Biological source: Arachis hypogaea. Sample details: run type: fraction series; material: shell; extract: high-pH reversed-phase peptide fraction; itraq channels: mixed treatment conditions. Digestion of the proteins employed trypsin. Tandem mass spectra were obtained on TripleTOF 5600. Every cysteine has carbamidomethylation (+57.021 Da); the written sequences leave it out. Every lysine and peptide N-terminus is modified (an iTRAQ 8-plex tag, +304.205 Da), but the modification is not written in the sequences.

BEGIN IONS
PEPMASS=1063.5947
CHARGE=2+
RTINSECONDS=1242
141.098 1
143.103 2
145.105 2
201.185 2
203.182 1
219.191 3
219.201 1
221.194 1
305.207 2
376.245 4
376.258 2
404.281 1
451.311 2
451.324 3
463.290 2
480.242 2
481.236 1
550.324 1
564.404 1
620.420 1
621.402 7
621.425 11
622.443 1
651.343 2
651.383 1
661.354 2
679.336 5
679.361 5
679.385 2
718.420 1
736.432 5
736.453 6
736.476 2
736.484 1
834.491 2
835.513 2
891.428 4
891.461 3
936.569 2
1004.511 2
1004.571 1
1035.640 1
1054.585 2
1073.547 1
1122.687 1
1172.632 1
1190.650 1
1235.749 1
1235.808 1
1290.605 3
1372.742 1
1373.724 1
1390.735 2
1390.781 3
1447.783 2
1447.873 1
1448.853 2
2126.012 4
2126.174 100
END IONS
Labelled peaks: 451.324 [y1 +K], 564.404 [y2 +L], 621.425 [y3 +G], 736.453 [y4 +N(+0.98)], 835.513 [y5 +V], 936.569 [y6 +T], 1035.640 [y7 +V], 1122.687 [y8 +S], 1235.749 [y9 +L], 376.245 [b1 +A], 463.290 [b2 +S], 550.324 [b3 +S], 679.361 [b4 +E], 891.428 [b6 +PD], 1004.511 [b7 +L], 1390.735 [b11], 661.354 [b4-H2O], 1073.547 [b8-H2O], 1172.632 [b9-H2O], 1372.742 [b11-H2O], 1054.585 [precursor-H2O^2+], 2126.174 [precursor]
Best candidate: ASSEPDLSVTVN(+0.98)GLK - 0.99
Chemical formula: C78[13C]14H156N22[15N]2O32
Theoretical neutral mass: 2125.1728 Da
Precursor error: +1.0 ppm
Matched intensity: 67%
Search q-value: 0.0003
Neutral mass: 2125.175 Da
Residues the ladder does not order: P5-D6